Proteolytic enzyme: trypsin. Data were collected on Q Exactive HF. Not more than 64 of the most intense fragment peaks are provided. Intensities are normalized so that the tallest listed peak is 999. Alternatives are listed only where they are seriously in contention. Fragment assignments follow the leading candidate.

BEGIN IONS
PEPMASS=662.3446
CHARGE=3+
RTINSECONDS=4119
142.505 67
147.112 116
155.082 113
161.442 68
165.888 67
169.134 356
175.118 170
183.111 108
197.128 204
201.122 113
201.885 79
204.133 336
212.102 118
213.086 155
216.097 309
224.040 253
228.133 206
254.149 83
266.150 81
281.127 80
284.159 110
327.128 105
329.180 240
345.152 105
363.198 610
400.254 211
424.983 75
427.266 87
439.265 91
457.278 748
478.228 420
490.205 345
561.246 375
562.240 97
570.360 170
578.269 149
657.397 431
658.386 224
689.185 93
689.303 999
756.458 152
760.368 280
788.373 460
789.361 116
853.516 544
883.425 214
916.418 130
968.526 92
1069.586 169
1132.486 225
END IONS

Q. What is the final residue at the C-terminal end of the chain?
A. K (lysine).

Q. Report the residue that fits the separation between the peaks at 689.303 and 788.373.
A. Here the gap is 99.070, a match for valine (V) with its residue mass of 99.068.

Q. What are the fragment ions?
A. [(147.11, "y1"), (204.13, "y2"), (400.25, "y4"), (457.28, "y5"), (570.36, "y6"), (657.40, "y7"), (756.46, "y8"), (853.52, "y9"), (427.27, "y9^2+"), (968.53, "y10"), (1069.59, "y11"), (490.21, "b4"), (561.25, "b5"), (281.13, "b5^2+"), (689.30, "b6"), (345.15, "b6^2+"), (788.37, "b7"), (916.42, "b8"), (1132.49, "b10"), (155.08, "internal GP"), (169.13, "internal PV-CO"), (183.11, "internal SI-H2O"), (197.13, "internal PV"), (201.12, "internal SI"), (213.09, "internal DP"), (228.13, "internal QV"), (254.15, "internal GPV"), (266.15, "internal PVS-H2O"), (284.16, "internal PVS"), (329.18, "internal VQT")]

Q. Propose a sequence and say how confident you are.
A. RMSDAQVQTDPVSIGPVGK
Certainty: almost certain

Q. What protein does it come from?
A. Breast carcinoma-amplified sequence 1 homolog (Bcas1, Q80YN3), residues 613 to 631.

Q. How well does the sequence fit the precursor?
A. m/z (calc) = 662.3422; error = +3.6 ppm.

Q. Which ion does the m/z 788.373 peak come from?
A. The peak at m/z 788.373 is assigned to b7, which represents the first 7 residues (RMSDAQV), charge 1+.

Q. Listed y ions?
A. y1, y2, y4, y5, y6, y7, y8, y9, y10 and y11.